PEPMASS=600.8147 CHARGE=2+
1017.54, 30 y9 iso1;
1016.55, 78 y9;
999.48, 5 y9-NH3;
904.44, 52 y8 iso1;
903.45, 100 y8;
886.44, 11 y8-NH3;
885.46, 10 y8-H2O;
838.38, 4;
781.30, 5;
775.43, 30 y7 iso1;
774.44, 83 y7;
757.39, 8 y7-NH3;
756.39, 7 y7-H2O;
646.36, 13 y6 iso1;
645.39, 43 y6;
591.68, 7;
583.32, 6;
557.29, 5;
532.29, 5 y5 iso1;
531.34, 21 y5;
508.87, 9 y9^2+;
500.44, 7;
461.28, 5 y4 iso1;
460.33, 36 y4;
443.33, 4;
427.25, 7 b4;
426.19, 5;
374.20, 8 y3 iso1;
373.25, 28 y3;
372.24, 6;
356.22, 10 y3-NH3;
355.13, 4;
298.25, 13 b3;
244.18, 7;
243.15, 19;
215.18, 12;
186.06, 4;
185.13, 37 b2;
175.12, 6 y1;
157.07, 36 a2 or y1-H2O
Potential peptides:
1. ALLEENASPTR 99%
Modifications: none
Chemical formula: C50H85N15O19
Theoretical neutral mass: 1199.6146 Da
Share of listed intensity explained: 88%
Bond coverage: 8 of 10
Order taken from the database: A1-L2, P9-T10

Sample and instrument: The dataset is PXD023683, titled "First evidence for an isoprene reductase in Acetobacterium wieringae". The sample: organism: enrichment culture (Acetobacterium wieringae and Comamonas sp.); material: cells; medium: H2/bicarbonate minimal medium; treatment: no isoprene; time: 10 days. Protease: trypsin. Setup: Orbitrap Fusion Lumos, HCD. Fragment m/z values are accurate only to about 0.5.